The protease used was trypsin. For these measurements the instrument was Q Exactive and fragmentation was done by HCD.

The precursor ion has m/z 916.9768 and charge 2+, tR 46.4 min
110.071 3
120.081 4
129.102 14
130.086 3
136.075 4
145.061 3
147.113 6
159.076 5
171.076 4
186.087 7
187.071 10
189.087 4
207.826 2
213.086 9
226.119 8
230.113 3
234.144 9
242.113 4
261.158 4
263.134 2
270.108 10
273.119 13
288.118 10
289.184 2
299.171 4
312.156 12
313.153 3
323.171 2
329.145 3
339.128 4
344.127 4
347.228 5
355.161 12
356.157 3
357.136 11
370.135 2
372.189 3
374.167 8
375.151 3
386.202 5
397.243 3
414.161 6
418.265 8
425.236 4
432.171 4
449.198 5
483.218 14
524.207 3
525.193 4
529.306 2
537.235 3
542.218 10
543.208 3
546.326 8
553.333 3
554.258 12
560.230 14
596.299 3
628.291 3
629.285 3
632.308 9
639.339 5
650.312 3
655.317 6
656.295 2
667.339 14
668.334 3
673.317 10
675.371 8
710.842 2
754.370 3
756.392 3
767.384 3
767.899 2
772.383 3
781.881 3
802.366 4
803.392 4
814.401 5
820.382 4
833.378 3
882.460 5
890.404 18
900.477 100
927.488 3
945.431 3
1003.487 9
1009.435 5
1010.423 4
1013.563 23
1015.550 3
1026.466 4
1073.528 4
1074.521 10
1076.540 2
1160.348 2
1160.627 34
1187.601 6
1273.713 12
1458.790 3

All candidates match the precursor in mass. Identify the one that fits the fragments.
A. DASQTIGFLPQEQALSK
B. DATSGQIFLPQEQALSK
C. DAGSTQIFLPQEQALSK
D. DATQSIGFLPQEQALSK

B (DATSGQIFLPQEQALSK).

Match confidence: secure, 99%
Marked peaks: 900.48 y8+, 1160.63 y10+, 1013.56 y9+, 560.23 b6+, 667.34 internal PQEQAL, 483.22 internal PQEQ, 129.10 y1-H2O+, 273.12 internal SGQ, 1273.71 y11+, 355.16 internal PQE, 554.26 internal PQEQA, 357.14 b4-H2O+, 542.22 b6-H2O+, 673.32 b7+, 187.07 b2+, 270.11 b3-H2O+, 288.12 b3+, 234.14 y2+, 675.37 y6+, 546.33 y5+, 226.12 internal PQ, 418.27 y4+, 374.17 internal TSGQ, 186.09 internal GQ, 414.16 b5-H2O+, 147.11 y1+, 386.20 internal SGQI, 347.23 y3+, 882.46 y8-H2O+, 159.08 a2+, 820.38 b8+, 432.17 b5+, 189.09 internal TS, 261.16 internal IF, 802.37 b8-H2O+, 171.08 internal TS-H2O, 120.08 immonium F, 299.17 internal GQI, 130.09 y1-NH3+, 1458.79 y13+, 145.06 internal SG, 543.21 b6-NH3+, 329.15 internal EQA, 375.15 b4+